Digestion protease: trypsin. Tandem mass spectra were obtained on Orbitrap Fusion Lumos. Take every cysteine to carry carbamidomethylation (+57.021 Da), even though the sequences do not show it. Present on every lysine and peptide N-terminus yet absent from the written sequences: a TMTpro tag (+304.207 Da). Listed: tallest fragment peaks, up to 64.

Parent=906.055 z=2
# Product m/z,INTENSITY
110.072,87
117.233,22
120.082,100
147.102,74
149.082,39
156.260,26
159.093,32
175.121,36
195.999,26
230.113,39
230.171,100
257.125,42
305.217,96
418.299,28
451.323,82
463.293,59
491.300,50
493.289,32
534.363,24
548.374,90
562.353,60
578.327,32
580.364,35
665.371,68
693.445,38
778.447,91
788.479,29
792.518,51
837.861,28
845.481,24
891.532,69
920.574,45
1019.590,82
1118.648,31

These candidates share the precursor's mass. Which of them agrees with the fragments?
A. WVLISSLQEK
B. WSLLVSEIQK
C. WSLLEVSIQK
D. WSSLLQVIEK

D fits best.

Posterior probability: 99%
Peaks accounted for: 159.09 is imm. W | 305.22 is tag ion | 451.32 is y1 | 463.29 is a1 | 491.30 is b1 | 562.35 is y2-18 | 578.33 is b2 | 580.36 is y2 | 665.37 is b3 | 693.45 is y3 | 778.45 is b4 | 792.52 is y4 | 891.53 is b5 | 920.57 is y5 | 1019.59 is b6 | 1118.65 is b7